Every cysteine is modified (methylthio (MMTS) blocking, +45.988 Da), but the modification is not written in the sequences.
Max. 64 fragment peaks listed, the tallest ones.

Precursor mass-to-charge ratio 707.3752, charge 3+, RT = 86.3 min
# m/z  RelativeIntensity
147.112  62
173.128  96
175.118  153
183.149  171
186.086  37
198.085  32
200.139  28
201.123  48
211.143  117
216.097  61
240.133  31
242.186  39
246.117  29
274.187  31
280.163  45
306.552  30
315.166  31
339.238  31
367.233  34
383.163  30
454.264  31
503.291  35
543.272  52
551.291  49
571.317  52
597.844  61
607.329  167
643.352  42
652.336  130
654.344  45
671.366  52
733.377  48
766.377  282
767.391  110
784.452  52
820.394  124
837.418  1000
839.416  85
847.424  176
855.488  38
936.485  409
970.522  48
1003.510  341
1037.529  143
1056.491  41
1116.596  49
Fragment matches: 175.118 is y1, 274.187 is y2, 551.291 is y4, 652.336 is y5, 766.377 is y6, 837.418 is y7, 936.485 is y8, 1037.529 is y9, 242.186 is b2, 671.366 is b6, 784.452 is b7, 855.488 is b8, 820.394 is y7-NH3, 654.344 is b6-NH3, 173.128 is int. VT-CO, 186.086 is int. AN, 198.085 is int. TN-H2O, 201.123 is int. VT, 216.097 is int. TN, 315.166 is int. VTN
Suggested sequence: LKDVTNIANNTVANTNYVR 0.99
Modifications: none | Elemental formula: C90H150N28O31 | Mass error: +0.7 ppm | Share of listed intensity explained: 59% | Bond coverage: 12 of 18 | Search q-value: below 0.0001 | From protein: PHO85 cyclin-1 (PCL1, P24867) | Residues: 236-254 | Residues the ladder does not order: L1-K2, D3-N6, N16-Y17

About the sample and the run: The sample under study is from Saccharomyces cerevisiae. Sample conditions: material: whole cell lysate, affinity pulldown eluate; medium: YPD; time: mid-exponential phase. The proteins underwent trypsin digestion. MS instrument: Q Exactive.